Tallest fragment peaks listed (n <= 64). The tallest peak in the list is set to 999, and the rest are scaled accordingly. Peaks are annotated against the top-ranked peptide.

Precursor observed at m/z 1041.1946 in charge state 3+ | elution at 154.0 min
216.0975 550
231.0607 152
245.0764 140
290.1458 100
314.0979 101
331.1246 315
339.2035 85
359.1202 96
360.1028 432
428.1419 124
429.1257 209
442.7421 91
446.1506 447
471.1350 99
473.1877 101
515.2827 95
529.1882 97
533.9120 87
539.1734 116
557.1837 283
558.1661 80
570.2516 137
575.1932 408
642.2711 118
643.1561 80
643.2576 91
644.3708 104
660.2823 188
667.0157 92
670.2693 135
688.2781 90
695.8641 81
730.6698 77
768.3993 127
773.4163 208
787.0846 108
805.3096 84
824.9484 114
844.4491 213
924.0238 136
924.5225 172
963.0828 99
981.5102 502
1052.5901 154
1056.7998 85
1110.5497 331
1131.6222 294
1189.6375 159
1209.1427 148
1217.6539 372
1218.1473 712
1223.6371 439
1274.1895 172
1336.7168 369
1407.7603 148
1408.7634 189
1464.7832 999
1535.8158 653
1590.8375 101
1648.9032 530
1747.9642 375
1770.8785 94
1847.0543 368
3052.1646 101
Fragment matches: 290.1458 is y2 +DR, 644.3708 is y5 +QLL, 773.4163 is y6 +E, 844.4491 is y7 +A, 981.5102 is y8 +H, 1110.5497 is y9 +E, 1223.6371 is y10 +L, 1336.7168 is y11 +L, 1407.7603 is y12 +A, 1464.7832 is y13 +G, 1535.8158 is y14 +A, 1648.9032 is y15 +L, 824.9484 is y15 2+, 1747.9642 is y16 +V, 1847.0543 is y17 +V, 924.0238 is y17 2+, 1052.5901 is y20 2+ +TGV, 1131.6222 is y22 2+ +GT, 1217.6539 is y24 2+ +GD, 1274.1895 is y25 2+ +I, 216.0975 is b2 +SQ, 331.1246 is b3 +D, 446.1506 is b4 +D, 575.1932 is b5 +E, 688.2781 is b6 +I, 695.8641 is y12-NH3 2+, 1209.1427 is y24-NH3 2+, 314.0979 is b3-NH3, 428.1419 is b4-H2O, 429.1257 is b4-NH3, 557.1837 is b5-H2O, 558.1661 is b5-NH3, 670.2693 is b6-H2O, 660.2823 is a6, 231.0607 is internal DD, 245.0764 is internal DE, 359.1202 is internal QDD, 360.1028 is internal DDE, 473.1877 is internal DDEI, 924.5225 is y17 2+ iso1, 1218.1473 is y24 2+ iso1, 1408.7634 is y12 iso1
Peptide: SQDDEIGDGTTGVVVLAGALLEHAEQLLDR - 99%
Matched intensity: 84%
Precursor neutral mass: 3120.562 Da

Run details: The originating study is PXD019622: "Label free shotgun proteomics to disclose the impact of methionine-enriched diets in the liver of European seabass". The biological material was derived from Dicentrarchus labrax. The sample: material: liver; time: 85 days of feeding. The proteins were cleaved with trypsin. MS used: Q Exactive.